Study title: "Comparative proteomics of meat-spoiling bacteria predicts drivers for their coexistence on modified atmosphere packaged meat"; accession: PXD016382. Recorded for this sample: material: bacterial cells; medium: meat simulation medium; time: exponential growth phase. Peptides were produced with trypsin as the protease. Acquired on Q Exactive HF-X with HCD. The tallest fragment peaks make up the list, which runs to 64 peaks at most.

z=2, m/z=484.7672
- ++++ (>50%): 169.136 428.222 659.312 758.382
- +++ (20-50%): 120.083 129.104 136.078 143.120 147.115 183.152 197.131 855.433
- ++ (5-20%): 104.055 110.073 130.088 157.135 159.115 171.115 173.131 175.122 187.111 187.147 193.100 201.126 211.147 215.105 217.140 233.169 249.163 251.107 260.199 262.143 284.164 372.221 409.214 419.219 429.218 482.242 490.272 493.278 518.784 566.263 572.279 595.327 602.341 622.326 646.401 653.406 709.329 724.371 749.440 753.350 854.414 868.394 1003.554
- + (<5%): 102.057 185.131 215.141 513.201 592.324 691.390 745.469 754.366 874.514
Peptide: LPVSYFDK
Assignment confidence: very strong
Could also be: nothing close
PTMs: none | Mass error: +18.9 ppm | Share of listed intensity explained: 66% | Backbone bonds with an ion: 7 of 7 | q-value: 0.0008 | Observed mass: 967.520 Da | Residues whose order the peaks leave open: none
Peaks accounted for: 147.115: y1+ | 262.143: y2+ | 409.214: y3+ | 572.279: y4+ | 659.312: y5+ | 758.382: y6+ | 855.433: y7+ | 428.222: y7++ | 211.147: b2+ | 129.104: y1-H2O+ | 130.088: y1-NH3+ | 419.219: y7-H2O++ | 183.152: a2+ | 159.115: internal VS-CO | 169.136: internal PV-CO | 187.111: internal VS | 197.131: internal PV | 251.107: internal SY | 284.164: internal PVS | 513.201: internal SYFD | 709.329: internal PVSYFD | 120.083: imm F | 136.078: imm Y